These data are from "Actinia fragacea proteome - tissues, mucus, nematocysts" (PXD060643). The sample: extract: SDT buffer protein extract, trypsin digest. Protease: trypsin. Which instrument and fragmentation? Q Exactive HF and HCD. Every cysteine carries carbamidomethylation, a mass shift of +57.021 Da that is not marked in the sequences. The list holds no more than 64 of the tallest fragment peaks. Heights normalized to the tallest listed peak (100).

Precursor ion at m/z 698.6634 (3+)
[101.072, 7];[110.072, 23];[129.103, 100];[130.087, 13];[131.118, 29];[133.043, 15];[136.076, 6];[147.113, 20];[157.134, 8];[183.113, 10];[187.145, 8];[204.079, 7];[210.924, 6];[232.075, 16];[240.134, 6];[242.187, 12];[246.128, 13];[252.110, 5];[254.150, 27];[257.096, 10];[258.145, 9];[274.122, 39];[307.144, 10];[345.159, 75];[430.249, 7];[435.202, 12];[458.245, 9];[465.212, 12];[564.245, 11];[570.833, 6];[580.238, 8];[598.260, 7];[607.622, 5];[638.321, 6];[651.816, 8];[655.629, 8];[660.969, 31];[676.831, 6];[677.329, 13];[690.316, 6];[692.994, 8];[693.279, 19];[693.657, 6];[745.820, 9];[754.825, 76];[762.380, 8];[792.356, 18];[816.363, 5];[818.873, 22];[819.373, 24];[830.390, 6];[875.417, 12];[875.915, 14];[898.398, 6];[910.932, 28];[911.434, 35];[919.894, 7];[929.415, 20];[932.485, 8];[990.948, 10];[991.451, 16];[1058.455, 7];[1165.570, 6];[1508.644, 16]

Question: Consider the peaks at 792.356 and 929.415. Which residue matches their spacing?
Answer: A residue mass of 137.059, that of histidine (H), matches the observed gap of 137.059.

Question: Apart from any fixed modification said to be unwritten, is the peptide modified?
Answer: No modifications to list.

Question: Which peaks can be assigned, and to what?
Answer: {"imm Q": 101.072, "imm H": 110.072, "y1-H2O": 129.103, "y1-NH3": 130.087, "imm C(cam)": 133.043, "y1": 147.113, "int. CA-CO": 204.079, "int. CA": 232.075, "int. LK": 242.187, "a2": 246.128, "y2-NH3": 258.145, "b2": 274.122, "b3": 345.159, "a4": 430.249, "y3": 435.202, "b4": 458.245, "y7++": 465.212, "y4": 564.245, "int. PSEHE": 580.238, "y9++": 598.260, "y15+++": 607.622, "b11++": 651.816, "y16+++": 660.969, "precursor-NH3+++": 692.994, "y12-H2O++": 745.820, "y12++": 754.825, "y6": 792.356, "y13++": 818.873, "y13++ isotope": 819.373, "b14++": 830.390, "y14++": 875.417, "y14++ isotope": 875.915, "y15++": 910.932, "y15++ isotope": 911.434, "y7": 929.415, "y16++": 990.948, "y16++ isotope": 991.451, "y8": 1058.455, "b10": 1165.570, "y12": 1508.644}

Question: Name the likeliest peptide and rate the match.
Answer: ICALKPSEHEHVEECQK
Probability correct: 99%
Also possible: none in contention